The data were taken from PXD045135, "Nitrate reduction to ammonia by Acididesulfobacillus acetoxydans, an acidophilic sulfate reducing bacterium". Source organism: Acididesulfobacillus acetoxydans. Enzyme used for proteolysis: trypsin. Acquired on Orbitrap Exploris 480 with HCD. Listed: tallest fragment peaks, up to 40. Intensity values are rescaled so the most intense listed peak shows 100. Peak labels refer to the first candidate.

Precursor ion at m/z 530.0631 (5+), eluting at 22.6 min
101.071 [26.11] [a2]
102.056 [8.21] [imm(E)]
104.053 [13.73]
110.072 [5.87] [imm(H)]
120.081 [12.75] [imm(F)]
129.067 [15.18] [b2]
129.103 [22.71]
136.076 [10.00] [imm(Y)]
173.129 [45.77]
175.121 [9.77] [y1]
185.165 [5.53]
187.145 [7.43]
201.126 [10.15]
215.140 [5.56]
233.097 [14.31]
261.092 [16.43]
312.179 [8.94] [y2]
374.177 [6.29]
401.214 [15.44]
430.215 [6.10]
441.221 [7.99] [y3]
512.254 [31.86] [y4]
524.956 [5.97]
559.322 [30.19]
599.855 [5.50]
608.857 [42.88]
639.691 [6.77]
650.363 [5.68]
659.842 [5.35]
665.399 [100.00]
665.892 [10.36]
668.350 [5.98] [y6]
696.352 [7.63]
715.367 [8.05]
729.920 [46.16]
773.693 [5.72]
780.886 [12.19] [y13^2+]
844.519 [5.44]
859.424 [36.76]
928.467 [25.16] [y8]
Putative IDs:
#1 GASLGTHFSEVNENFKPYGVAEHR - 0.90
Share of listed intensity explained: 27% | Bonds covered: 8 of 23 | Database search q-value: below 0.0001 | Precursor neutral mass: 2645.279 Da | Residues whose order the peaks leave open: G1-A2, S3-V11, N12-K16, P17-Y18, G19-V20